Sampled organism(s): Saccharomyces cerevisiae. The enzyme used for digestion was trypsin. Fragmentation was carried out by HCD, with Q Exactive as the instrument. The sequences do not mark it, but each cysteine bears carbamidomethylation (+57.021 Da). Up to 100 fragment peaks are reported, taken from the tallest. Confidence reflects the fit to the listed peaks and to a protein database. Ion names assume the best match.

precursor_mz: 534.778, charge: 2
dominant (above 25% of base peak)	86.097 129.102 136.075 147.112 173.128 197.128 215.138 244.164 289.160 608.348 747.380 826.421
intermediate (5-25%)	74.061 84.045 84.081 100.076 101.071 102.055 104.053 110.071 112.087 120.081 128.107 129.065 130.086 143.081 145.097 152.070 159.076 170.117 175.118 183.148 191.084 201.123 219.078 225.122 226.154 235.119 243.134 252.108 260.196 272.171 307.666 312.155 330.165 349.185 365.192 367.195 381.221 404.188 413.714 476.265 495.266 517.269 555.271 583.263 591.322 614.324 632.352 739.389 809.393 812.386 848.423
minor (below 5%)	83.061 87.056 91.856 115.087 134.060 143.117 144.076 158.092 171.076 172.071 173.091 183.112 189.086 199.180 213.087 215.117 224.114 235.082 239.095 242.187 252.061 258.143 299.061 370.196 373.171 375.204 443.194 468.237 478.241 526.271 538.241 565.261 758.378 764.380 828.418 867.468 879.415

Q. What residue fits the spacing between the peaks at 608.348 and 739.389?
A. The interval measures 131.041 and matches methionine (M), residue mass 131.040.

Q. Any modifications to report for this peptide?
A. No modifications to list.

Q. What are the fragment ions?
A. a2 215.138, imm. L/I 86.097, y7 826.421, internal IS-CO 173.128, y2 244.164, y1-H2O 129.102, y5 608.348, y1 147.112, imm. K-NH3 84.081, b3-H2O 312.155, internal IS 201.123, imm. H 110.071, internal SM-CO 191.084, y1-NH3 130.086, y4 495.266, internal NH 252.108, internal LNH 365.192, imm. E-H2O 84.045, imm. M 104.053, b2 243.134, y6 739.389, y3 381.221, b2-H2O 225.122, a1 102.055, internal SM 219.078, y2-H2O 226.154, y7++ 413.714, y7-NH3 809.393, y5-NH3 591.322, internal HP 235.119, b3 330.165, imm. N 87.056, y4-NH3 478.241, internal NH-CO 224.114, b4-H2O 443.194, y6++ 370.196, internal IS-H2O 183.112

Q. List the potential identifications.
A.
- EISMLNHPK (99%)

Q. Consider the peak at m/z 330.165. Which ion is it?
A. That peak, m/z 330.165, is b3: the first 3 residues (EIS), charge 1+.

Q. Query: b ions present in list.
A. b2 and b3.